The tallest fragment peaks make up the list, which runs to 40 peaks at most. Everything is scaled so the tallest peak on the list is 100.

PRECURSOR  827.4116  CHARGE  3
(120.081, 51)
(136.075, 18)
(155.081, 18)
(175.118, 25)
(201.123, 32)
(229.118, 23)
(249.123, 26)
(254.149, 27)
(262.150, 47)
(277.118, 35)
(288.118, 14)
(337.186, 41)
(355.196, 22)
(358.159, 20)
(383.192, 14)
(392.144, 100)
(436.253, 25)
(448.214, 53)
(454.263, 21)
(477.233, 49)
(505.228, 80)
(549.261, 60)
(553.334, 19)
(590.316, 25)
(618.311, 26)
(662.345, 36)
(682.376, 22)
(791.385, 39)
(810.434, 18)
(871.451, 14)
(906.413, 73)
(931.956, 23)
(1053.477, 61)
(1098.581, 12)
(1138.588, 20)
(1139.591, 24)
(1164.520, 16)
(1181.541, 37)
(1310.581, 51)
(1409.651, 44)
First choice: FEDIIPGVTVVEQFDELTGESR (99%)
Mods: none
Calculated monoisotopic mass: 2479.2118 Da
Intensity explained: 86%
Cleavages seen: 16 of 21
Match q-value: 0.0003
Residues the ladder does not order: F1-E2, P6-V8, T9-V10, G19-E20
What each peak is: 120.081 [imm F], 155.081 [int. PG], 175.118 [y1], 201.123 [int. VT], 229.118 [int. DI], 249.123 [a2], 254.149 [int. PGV], 262.150 [y2], 277.118 [b2], 288.118 [int. TGE], 355.196 [int. PGVT], 358.159 [int. EDI], 392.144 [b3], 448.214 [y4], 454.263 [int. PGVTV], 477.233 [a4], 505.228 [b4], 549.261 [y5], 553.334 [int. PGVTVV], 590.316 [a5], 618.311 [b5], 662.345 [y6], 791.385 [y7], 871.451 [b8], 906.413 [y8], 931.956 [y17^2], 1053.477 [y9], 1164.520 [y10-NH3], 1181.541 [y10], 1310.581 [y11], 1409.651 [y12]

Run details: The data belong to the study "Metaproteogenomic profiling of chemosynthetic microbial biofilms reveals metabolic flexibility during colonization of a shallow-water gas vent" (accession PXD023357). Recorded for this sample: organism: microbial mat metagenome (Epsilon- and Gammaproteobacteria); material: filamentous microbial biofilm; setting: shallow-water marine gas vent, about 3 m depth; extract: total protein, Laemmli buffer and urea, in-gel trypsin digest; method: label-free nanoLC-MS/MS, C18, Q Exactive HF, data-dependent acquisition. The peptides result from digestion with trypsin.